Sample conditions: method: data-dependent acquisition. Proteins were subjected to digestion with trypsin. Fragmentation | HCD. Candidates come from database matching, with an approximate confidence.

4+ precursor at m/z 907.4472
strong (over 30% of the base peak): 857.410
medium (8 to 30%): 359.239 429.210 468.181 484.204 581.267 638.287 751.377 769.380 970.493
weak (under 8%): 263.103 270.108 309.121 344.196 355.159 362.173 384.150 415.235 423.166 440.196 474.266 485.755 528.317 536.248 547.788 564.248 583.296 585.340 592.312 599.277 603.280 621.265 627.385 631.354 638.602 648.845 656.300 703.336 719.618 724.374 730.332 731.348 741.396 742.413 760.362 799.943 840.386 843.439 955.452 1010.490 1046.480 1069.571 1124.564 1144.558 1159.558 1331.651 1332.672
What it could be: {"[Carbamidomethyl]-EANNLGIPVFAIVDTNSDPDGVDFVIPGNDDAIR": "very weak, 30%", "E[Carbamidomethyl]ANNLGIPVFAIVDTNSDPDGVDFVIPGNDDAIR": "very weak, 5%"}
These differ only in where the modification sits.
Fragment assignments (best match): {"y3": 359.239, "y4": 474.266, "y6": 703.336, "y7": 760.362, "y8": 857.410, "y8++": 429.210, "y9": 970.493, "y9++": 485.755, "y10": 1069.571, "y12": 1331.651, "b5": 599.277, "b6": 656.300, "b7": 769.380, "y8-NH3": 840.386, "b4-H2O": 468.181, "b5-H2O": 581.267, "b6-H2O": 638.287, "b7-H2O": 751.377, "internal DF": 263.103, "internal PDG": 270.108, "internal PVF": 344.196, "internal VDF": 362.173, "internal PGND": 384.150, "internal PVFA": 415.235, "internal PDGVD": 484.204, "internal PVFAI": 528.317, "internal PVFAIV": 627.385}